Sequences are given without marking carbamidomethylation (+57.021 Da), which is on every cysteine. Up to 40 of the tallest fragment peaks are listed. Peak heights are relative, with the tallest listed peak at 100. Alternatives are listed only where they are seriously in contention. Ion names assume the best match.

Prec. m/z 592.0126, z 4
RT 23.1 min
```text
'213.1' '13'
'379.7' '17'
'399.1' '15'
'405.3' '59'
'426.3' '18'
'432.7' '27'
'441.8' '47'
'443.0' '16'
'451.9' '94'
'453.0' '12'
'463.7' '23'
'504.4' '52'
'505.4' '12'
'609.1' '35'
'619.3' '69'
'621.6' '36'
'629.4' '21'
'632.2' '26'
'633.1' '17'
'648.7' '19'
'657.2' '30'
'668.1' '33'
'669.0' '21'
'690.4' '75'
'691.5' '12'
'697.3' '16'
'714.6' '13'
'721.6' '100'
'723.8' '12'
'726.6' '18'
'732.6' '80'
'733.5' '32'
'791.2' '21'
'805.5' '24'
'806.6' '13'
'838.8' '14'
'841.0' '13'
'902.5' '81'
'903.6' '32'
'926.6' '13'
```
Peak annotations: y3 +TER = 405.3, y4 +V = 504.4, y5 +D = 619.3, y6 +A = 690.4, y7 +D = 805.5, y8 +P = 902.5, y8++ = 451.9, y14++ = 726.6, y15++ +E = 791.2, b6 = 629.4, b14++ = 657.2, b15++ +E[Cation:Na] = 732.6, b17++ +PD = 838.8, b13++ or b19+++ = 621.6, y4 isotope = 505.4, y6 isotope = 691.5, y7 isotope = 806.6, y8 isotope = 903.6
Likeliest peptide: APEHGHGVEGGNVAEPDADVTER with a sodium ion in place of a proton (+21.982 Da); the site is not settled - probable, 90%
Protein match: Hemopexin (HPX, A0AC11BH07); Measured neutral mass: 2364.021 Da

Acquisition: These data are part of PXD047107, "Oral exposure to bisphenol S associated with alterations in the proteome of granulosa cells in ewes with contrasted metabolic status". Sampled organism(s): Ovis aries. The study examines how chronic oral bisphenol S exposure (0 or 50 µg/kg/day) affects the granulosa cell proteome of ewes on restricted or well-fed diets, in a 2x2 design with 4 pooled biological replicates per group. Sample conditions: strain: Ile-de-France; material: granulosa cells from preovulatory follicles; fraction: gel band 2. The sample was digested using trypsin. The measurements were made on LTQ Orbitrap Velos. Fragment tolerance: 0.5 m/z.